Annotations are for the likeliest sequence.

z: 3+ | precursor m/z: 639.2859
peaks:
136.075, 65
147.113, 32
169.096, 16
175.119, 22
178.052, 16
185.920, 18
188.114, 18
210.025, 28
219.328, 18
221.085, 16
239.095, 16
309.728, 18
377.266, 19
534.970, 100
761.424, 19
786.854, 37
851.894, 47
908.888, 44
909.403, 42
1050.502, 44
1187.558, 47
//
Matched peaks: 175.119 = y1; 786.854 = y14++; 908.888 = y16++; 1050.502 = y9; 1187.558 = y10
Match: VDEDGNVHDAFNDAELR, 0.90
Monoisotopic mass: 1914.8344 Da
Matched intensity: 28%
Backbone bonds with an ion: 5 of 16
Source protein: Lysine--tRNA ligase (lysS, A0A1M6S5N8)
Position in protein: 144-160
Precursor neutral mass: 1914.836 Da

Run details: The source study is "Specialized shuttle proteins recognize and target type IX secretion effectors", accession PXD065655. Organism of origin: Flavobacterium johnsoniae. The sample: strain: CJ1827 (streptomycin-resistant derivative of ATCC 17061); material: cell lysate; medium: Casitone Yeast Extract (CYE); extract: anti-GFP co-immunoprecipitation after DSSO cross-linking. Cleaved with trypsin. MS used: Q Exactive Plus. Fragment m/z values are singly charged equivalents where a charge could be assigned, and as recorded otherwise.